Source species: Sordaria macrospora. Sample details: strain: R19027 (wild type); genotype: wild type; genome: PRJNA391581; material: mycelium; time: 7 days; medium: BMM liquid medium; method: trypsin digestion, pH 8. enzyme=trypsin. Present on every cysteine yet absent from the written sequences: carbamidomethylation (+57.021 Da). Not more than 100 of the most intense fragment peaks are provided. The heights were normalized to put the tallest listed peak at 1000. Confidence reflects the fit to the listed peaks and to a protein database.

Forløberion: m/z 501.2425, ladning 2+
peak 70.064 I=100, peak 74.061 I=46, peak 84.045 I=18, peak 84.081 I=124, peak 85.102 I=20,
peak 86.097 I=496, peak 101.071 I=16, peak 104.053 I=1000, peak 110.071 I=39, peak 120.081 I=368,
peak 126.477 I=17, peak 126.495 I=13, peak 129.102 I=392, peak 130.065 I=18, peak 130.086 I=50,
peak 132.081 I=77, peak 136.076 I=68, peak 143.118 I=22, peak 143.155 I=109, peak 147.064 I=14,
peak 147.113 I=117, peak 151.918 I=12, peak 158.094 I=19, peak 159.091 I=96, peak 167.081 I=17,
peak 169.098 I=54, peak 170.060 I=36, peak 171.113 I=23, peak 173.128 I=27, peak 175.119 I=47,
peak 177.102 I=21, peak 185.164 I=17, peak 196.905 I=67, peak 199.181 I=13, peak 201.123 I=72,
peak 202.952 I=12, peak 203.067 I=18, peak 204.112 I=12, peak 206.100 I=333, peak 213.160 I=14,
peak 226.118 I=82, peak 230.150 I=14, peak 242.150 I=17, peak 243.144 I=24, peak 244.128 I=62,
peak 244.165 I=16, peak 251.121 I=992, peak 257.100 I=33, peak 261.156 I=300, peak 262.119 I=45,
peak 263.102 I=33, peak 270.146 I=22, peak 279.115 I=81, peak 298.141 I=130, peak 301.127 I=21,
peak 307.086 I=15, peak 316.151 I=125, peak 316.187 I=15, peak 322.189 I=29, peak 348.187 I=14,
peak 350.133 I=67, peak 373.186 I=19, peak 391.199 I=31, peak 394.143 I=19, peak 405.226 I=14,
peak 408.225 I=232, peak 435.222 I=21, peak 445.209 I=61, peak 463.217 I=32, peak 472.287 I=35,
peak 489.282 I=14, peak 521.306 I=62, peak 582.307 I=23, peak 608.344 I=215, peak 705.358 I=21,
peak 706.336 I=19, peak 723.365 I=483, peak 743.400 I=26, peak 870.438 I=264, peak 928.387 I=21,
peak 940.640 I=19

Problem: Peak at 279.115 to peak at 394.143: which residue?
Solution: The observed gap, 115.028, agrees with the residue mass of aspartate (D), 115.027.

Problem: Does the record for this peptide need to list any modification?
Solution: No reportable modification.

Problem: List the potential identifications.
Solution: MFDSLFNK, secure

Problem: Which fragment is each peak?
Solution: {"Imm-K-NH3": 84.081, "Imm-L/I": 86.097, "Imm-M": 104.053, "Imm-F": 120.081, "y1-H2O": 129.102, "y1-NH3": 130.086, "y1": 147.113, "SL-CO internal": 173.128, "SL internal": 201.123, "DS internal": 203.067, "y2-H2O": 243.144, "y2-NH3": 244.128, "a2": 251.121, "y2": 261.156, "FN internal": 262.119, "FD internal": 263.102, "b2": 279.115, "DSL-H2O internal": 298.141, "DSL internal": 316.151, "FDS internal": 350.133, "y3-NH3": 391.199, "b3": 394.143, "y3": 408.225, "FDSL internal": 463.217, "y4": 521.306, "y5": 608.344, "y6-H2O": 705.358, "y6-NH3": 706.336, "y6": 723.365, "y7": 870.438}

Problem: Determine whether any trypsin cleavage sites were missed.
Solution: It has none.

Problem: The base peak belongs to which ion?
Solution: mz=104.053; ion=Imm-M; description=the immonium ion of methionine

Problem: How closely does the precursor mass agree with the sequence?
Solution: Error +1.6 ppm vs. calculated m/z 501.2417.

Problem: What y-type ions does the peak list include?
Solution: y1, y2, y3, y4, y5, y6 and y7.